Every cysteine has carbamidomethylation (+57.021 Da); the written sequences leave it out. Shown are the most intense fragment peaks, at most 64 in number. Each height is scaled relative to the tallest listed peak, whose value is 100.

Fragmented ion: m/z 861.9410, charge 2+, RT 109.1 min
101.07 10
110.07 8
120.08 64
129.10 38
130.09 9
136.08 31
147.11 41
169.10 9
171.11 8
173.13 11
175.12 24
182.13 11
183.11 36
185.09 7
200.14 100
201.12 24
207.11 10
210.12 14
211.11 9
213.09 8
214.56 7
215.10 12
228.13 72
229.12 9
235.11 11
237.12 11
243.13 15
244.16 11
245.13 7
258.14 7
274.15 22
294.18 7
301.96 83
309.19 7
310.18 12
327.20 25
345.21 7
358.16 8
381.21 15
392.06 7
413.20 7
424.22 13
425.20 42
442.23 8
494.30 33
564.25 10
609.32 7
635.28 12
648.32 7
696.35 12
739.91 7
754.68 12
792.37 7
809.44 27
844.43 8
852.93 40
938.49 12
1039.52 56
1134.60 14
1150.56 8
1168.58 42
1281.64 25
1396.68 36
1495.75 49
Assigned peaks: 147.11 = y1 +K, 294.18 = y2 +F, 381.21 = y3 +S, 494.30 = y4 +L, 609.32 = y5 +D, 696.35 = y6 +S, 809.44 = y7 +L, 938.49 = y8 +E, 1039.52 = y9 +T, 1168.58 = y10 +E, 1281.64 = y11 +L, 1396.68 = y12 +D, 1495.75 = y13 +V, 228.13 = b2 +QV, 327.20 = b3 +V, 442.23 = b4 +D, 129.10 = y1-18, 130.09 = y1-17, 1150.56 = y10-18, 210.12 = b2-18, 211.11 = b2-17, 309.19 = b3-18, 310.18 = b3-17, 424.22 = b4-18, 425.20 = b4-17, 101.07 = a1, 200.14 = a2, 852.93 = p-18^2, 173.13 = LS-28 internal, 183.11 = LS-18 internal, 201.12 = LS internal, 207.11 = SF-28 internal, 215.10 = VD internal, 229.12 = DL internal, 235.11 = SF internal, 243.13 = LE internal, 358.16 = DLE internal, 120.08 = immonium F
First choice: QVVDLETELSDLSFK
Match probability: 99%
Could also be: none close
Mods: none
Monoisotopic mass: 1721.8723 Da
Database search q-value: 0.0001
Stretches of unproven order: Q1-V2

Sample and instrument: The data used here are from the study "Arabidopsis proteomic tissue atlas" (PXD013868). Sampled organism(s): Arabidopsis thaliana. The sample: strain: Columbia-0; genotype: wild type. Protease used: trypsin. Data were collected with HCD fragmentation on Q Exactive HF.